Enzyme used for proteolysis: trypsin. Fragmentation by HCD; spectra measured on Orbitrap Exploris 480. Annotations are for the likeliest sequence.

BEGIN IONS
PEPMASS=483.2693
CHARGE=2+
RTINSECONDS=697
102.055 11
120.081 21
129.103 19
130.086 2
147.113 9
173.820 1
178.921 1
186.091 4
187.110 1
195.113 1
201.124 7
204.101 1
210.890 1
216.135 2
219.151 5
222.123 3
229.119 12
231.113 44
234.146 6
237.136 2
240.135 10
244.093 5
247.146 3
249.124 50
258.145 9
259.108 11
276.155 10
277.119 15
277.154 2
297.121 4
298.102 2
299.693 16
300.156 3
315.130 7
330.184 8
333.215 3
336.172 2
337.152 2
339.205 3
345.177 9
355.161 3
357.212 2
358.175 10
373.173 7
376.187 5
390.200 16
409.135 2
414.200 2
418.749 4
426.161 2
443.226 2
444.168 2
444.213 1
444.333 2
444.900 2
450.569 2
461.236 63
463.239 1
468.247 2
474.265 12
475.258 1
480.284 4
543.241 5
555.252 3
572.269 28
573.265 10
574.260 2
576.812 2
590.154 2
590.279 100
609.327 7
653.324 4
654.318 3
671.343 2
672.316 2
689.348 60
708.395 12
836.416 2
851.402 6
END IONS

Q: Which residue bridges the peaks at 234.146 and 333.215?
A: Gap 99.069: valine (V), residue mass 99.068.

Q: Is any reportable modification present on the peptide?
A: No modification to report.

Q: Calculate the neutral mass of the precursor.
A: 964.524 Da; that is (m/z − 1.00728) times 2.

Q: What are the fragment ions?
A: a1 = 102.055 | Imm-F = 120.081 | y1-H2O = 129.103 | y1-NH3 = 130.086 | y1 = 147.113 | y2-H2O = 216.135 | y2 = 234.146 | b2-H2O = 240.135 | b2 = 258.145 | y3 = 333.215 | b3-H2O = 339.205 | b3 = 357.212 | y7 2+ = 418.749 | b4-H2O = 468.247 | p-H2O 2+ = 474.265 | y4 = 480.284 | y5 = 609.327 | y6 = 708.395

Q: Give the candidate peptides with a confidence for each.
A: EKVEFVSK (confidence 99%)
Probable second peptide in the scan: EFVEANEK, 2+, precursor 483.23. Ions: y2 = 276.155 | b2 = 277.119 | b3 = 376.187 | y3 = 390.200 | y4 = 461.236 | y5 = 590.279 | y6 = 689.348 | y7 = 836.416